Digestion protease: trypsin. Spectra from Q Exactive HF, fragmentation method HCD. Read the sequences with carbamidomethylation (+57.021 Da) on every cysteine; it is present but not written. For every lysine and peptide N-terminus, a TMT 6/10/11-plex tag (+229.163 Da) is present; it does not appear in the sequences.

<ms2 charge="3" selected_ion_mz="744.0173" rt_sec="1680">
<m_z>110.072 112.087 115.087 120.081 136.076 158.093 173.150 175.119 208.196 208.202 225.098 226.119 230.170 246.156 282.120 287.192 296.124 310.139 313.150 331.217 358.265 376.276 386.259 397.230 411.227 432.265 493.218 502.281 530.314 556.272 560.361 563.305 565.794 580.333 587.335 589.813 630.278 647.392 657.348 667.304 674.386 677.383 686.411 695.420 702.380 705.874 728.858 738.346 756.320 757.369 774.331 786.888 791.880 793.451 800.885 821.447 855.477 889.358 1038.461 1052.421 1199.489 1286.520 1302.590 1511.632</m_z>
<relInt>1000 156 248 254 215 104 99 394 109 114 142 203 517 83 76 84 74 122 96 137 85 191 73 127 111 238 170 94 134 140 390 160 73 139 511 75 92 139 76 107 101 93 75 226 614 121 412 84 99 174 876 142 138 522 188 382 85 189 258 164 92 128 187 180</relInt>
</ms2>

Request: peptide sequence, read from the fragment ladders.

The precursor m/z of 744.0173 at charge 3+ translates to a neutral mass of 2229.030 Da.

From the C-terminus, the y series, with water plus one proton (19.018) as its origin:
y1 175.119: +156.101 = R
y2 246.156: +71.037 = A
y4 493.218: +247.062 = a gap (could be C(+57.02) + S, in either order)
y5 630.278: +137.060 = H
y7 774.331: +144.053 = a gap (could be G + S, in either order)
y8 889.358: +115.027 = D
y9 1052.421: +163.063 = Y
y10 1199.489: +147.068 = F
y11 1286.520: +87.031 = S
y13 1511.632: +225.112 = a gap (could be P + Q, in either order)
Final y -> MH+: 718.41 = a stretch that the mass alone does not identify

b series read N-terminus first; origin at a proton (1.007):
b1 331.217: +330.210 = T with the terminal +229.16
b2 432.265: +101.048 = T
b3 563.305: +131.040 = M

b 563.305 plus y 1511.632 differs from the neutral mass plus two protons by 156.11 = R

What the steps support is TTMR[225.112 Da]SFYD[144.053 Da]H[247.062 Da]AR; they leave the rest open.

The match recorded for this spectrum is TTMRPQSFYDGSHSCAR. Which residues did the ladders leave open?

- PQ: calculated 225.111, observed 225.112
- GS: calculated 144.053, observed 144.053
- SC[Carbamidomethyl]: calculated 247.063, observed 247.062
The whole peptide comes to 2229.026 Da, against 2229.030 measured.

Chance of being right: 99%
Fragment matches:
175.119: y1
246.156: y2
493.218: y4
630.278: y5
774.331: y7
889.358: y8
1052.421: y9
1199.489: y10
1286.520: y11
1511.632: y13
756.320: y13 2+
331.217: b1
432.265: b2
563.305: b3
589.813: b8 2+
728.858: b10 2+
757.369: b11 2+
800.885: b12 2+
158.093: y1-NH3
702.380: b4-NH3
791.880: b12-H2O 2+
738.346: prec-NH3 3+
225.098: int. SH
226.119: int. PQ
282.120: int. GSH
313.150: int. PQS
110.072: Imm-H
112.087: Imm-R-NH3
120.081: Imm-F
136.076: Imm-Y
230.170: tag ion